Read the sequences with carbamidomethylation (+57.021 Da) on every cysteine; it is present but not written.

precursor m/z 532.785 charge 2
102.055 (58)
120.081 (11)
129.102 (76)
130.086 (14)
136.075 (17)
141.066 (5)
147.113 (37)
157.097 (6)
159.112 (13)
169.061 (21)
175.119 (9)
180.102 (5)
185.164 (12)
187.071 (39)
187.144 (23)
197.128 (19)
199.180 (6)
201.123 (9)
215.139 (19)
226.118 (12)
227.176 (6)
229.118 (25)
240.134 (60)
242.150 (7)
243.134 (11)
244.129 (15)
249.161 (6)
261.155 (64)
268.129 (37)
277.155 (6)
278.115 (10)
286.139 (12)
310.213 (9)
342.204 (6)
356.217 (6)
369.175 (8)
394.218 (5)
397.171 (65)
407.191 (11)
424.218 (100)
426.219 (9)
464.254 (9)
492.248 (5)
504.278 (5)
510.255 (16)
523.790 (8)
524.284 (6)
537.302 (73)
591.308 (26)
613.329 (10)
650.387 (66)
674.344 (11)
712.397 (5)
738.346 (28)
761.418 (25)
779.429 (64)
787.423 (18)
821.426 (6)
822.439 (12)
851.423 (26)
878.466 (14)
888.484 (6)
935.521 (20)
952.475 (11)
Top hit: EGVELIYNK, 99%
Elemental formula: C48H77N11O16 | Matched intensity: 68% | Backbone bonds with an ion: 8 of 8 | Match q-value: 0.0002 | Observed mass: 1063.555 Da | Residues the ladder does not order: none
Ions assigned: 424.218 is y3, 129.102 is y1-H2O, 537.302 is y4, 650.387 is y5, 397.171 is b4-H2O, 261.155 is y2, 779.429 is y6, 102.055 is a1, 187.071 is b2, 147.113 is y1, 268.129 is b3-H2O, 229.118 is internal VE, 761.418 is y6-H2O, 169.061 is b2-H2O, 935.521 is y8, 136.075 is immonium Y, 510.255 is b5-H2O, 244.129 is y2-NH3, 130.086 is y1-NH3, 286.139 is b3, 243.134 is internal EL, 407.191 is y3-NH3, 278.115 is internal YN, 201.123 is internal VE-CO, 227.176 is internal LI, 356.217 is internal ELI, 249.161 is internal IY-CO, 277.155 is internal IY, 342.204 is internal VEL, 157.097 is internal GV, 199.180 is internal LI-CO
Further peaks fit a co-eluting peptide: LTLM[+15.9949]SESLR (2+), giving 175.119 is y1, 215.139 is b2, 504.278 is y4, 591.308 is y5, 738.346 is y6, 851.423 is y7, 952.475 is y8

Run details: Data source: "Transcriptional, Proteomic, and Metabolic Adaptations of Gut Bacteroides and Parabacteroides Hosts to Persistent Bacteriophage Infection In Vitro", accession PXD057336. The protein sample was treated with trypsin for digestion. Instrument: Orbitrap Exploris 480; fragmentation: HCD.